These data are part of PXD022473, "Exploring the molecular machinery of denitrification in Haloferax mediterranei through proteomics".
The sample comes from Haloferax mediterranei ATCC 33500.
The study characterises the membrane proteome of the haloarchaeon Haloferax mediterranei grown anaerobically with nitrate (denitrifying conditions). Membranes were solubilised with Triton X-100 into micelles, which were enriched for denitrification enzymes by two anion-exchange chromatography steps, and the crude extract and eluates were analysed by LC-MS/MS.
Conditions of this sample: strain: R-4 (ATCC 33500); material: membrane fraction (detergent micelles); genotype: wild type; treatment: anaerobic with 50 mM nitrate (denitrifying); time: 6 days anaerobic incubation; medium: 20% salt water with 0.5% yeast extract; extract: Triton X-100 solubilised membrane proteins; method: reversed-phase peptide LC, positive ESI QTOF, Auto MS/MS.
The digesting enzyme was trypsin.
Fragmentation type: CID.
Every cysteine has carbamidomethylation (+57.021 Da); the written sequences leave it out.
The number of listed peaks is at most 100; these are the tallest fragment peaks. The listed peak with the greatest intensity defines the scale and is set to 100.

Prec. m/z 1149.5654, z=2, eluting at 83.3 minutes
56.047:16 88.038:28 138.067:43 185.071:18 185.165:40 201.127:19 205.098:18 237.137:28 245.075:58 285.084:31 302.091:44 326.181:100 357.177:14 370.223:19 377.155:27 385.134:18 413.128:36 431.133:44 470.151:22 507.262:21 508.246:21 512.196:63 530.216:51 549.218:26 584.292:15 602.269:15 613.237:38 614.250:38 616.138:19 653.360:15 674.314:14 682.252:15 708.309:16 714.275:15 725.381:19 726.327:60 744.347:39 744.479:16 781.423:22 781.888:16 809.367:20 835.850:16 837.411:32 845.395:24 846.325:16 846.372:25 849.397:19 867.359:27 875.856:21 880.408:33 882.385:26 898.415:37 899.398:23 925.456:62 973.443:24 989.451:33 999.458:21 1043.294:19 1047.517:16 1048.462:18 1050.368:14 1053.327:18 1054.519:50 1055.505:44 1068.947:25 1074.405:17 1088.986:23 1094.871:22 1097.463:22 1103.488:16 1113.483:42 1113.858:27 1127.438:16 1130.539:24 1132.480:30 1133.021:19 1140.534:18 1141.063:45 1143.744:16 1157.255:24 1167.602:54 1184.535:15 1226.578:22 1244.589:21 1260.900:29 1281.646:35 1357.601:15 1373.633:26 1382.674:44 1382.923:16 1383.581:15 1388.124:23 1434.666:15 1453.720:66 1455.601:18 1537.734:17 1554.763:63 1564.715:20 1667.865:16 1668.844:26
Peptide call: EGDEVTLTATNIEGSQDIVHGL
Probability: 99%
Elemental formula: C96H156N26O39
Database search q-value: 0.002
Protein's organism: Haloferax mediterranei
Termini: one end was not made by the enzyme
Order not fixed by the main ion series: E1-E4, G14-S15, D17-V19, G21-L22
Identified fragments:
  326.181 y3 +HGL
  653.360 y6 +DIV
  781.423 y7 +Q
  925.456 y9 +GS
  1054.519 y10 +E
  1167.602 y11 +I
  584.292 y11++
  1281.646 y12 +N
  1382.674 y13 +T
  1453.720 y14 +A
  1554.763 y15 +T
  1667.865 y16 +L
  431.133 b4
  530.216 b5 +V
  744.347 b7 +TL
  845.395 b8 +T
  1244.589 b12
  1373.633 b13 +E
  1055.505 b20++
  1537.734 y15-NH3
  1047.517 y20-H2O++
  413.128 b4-H2O
  512.196 b5-H2O
  613.237 b6-H2O
  726.327 b7-H2O
  898.415 b9-H2O
  999.458 b10-H2O
  1226.578 b12-H2O
  1140.534 p-H2O++
  1141.063 p-NH3++
  245.075 internal-DE
  357.177 internal-NIE
  88.038 imm(D)